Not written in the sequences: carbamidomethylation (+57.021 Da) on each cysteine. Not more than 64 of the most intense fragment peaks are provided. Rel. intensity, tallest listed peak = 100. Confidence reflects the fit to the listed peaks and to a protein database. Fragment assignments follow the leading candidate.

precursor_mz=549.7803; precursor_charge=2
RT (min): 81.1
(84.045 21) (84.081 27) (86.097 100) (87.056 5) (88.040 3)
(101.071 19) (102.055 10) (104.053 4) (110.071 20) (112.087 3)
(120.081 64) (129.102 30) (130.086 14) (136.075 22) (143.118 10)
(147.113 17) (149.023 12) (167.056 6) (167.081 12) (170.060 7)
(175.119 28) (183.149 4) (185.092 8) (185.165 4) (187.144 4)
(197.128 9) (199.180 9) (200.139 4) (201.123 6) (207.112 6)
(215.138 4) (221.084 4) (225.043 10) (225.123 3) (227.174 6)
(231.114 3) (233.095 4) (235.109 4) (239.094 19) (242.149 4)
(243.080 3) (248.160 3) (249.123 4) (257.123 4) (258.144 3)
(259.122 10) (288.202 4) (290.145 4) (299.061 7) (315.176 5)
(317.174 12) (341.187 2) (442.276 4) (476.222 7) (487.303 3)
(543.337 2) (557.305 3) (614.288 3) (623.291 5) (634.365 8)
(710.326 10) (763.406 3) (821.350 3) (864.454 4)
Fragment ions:
mz,ion
175.119,y1 +R
288.202,y2 +I
634.365,y5 +FAQ
763.406,y6 +E
864.454,y7 +T
235.109,b2 +FS
207.112,a2
84.045,immonium E-18
86.097,immonium L/I
101.071,immonium Q
102.055,immonium E
112.087,immonium R-17
120.081,immonium F
ID: FSTEFAQIR (99%)
Chemical formula: C50H75N13O15
Calculated mass: 1097.5506 Da
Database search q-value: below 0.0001

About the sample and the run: The sample originates from Schistosoma mansoni. Experimental condition: material: male posterior third (back end); time: adult, 45 days after mouse infection; sex: male. The peptides come from proteins digested with trypsin.